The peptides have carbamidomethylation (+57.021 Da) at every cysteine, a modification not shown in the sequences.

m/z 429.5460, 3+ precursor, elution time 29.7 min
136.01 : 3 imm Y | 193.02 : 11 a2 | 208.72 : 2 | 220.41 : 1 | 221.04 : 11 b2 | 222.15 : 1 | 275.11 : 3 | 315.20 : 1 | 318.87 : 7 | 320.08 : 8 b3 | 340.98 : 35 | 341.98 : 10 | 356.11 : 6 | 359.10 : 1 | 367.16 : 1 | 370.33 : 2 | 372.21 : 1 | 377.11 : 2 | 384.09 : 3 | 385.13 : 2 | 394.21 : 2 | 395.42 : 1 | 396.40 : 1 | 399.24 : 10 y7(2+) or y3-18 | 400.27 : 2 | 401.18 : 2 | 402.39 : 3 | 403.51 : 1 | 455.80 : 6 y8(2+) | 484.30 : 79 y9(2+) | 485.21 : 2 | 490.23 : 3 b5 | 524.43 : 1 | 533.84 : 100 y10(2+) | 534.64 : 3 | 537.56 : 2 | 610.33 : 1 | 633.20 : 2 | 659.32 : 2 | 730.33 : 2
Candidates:
1. GYVGLGDHANQR [high, 99%]
Calculated mass: 1285.6163 Da; Precursor mass error: -0.1 ppm; Intensity explained: 69%; Cleavages seen: 4 of 11; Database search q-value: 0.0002; Source protein: Squalene monooxygenase (TCDM_04105, V5BRL1); Position in protein: 342-353; Taxon: Trypanosoma cruzi; Neutral mass: 1285.616 Da; Order not shown by the fragments: G1-Y2, G6-R12

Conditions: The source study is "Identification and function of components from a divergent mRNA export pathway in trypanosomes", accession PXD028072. Derived from Trypanosoma cruzi Dm28c. Sample details: strain: Dm28c; genotype: wild type. The protease here was trypsin. The experiment used LTQ Orbitrap XL ETD as its mass spectrometer. The fragment scans are low resolution (about ±0.5 m/z).